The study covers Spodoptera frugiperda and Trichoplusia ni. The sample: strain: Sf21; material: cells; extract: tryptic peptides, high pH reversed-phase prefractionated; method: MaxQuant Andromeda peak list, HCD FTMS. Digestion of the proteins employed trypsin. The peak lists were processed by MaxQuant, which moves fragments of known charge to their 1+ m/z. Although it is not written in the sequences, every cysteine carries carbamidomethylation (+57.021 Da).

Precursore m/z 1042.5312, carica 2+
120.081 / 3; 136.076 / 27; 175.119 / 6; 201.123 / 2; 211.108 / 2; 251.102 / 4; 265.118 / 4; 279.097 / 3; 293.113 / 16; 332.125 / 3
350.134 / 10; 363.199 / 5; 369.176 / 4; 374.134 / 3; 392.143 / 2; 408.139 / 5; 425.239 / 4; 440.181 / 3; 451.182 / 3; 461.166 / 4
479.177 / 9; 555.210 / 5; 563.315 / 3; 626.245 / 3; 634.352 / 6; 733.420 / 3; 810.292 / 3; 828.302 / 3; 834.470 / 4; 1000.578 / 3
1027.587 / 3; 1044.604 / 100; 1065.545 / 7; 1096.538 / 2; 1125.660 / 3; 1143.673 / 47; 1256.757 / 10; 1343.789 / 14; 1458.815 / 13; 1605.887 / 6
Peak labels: 175.119 y1+, 363.199 y3+, 563.315 y5+, 634.352 y6+, 733.420 y7+, 834.470 y8+, 1044.604 y10+, 1143.673 y11+, 1256.757 y12+, 1343.789 y13+, 1458.815 y14+, 1605.887 y15+, 350.134 b3+, 479.177 b4+, 626.245 b5+, 828.302 b7+, 1027.587 y10-NH3+, 1125.660 y11-H2O+, 332.125 b3-H2O+, 461.166 b4-H2O+, 810.292 b7-H2O+, 451.182 a4+, 201.123 internal-SI, 251.102 internal-DY-CO, 265.118 internal-YE-CO, 279.097 internal-DY, 293.113 internal-YE, 374.134 internal-EFD-H2O, 392.143 internal-EFD, 408.139 internal-DYE, 440.181 internal-YEF, 555.210 internal-DYEF, 120.081 immonium F, 136.076 immonium Y
Candidate: ADYEFDSIVPLTVASITSR
Estimated probability: 0.99
Mods: none; Monoisotopic mass: 2083.0474 Da; Precursor error: +0.2 ppm; Share of listed intensity explained: 94%; Observed mass: 2083.048 Da; Residues the ladder does not order: A1-Y3, P10-L11, S15-I16, T17-S18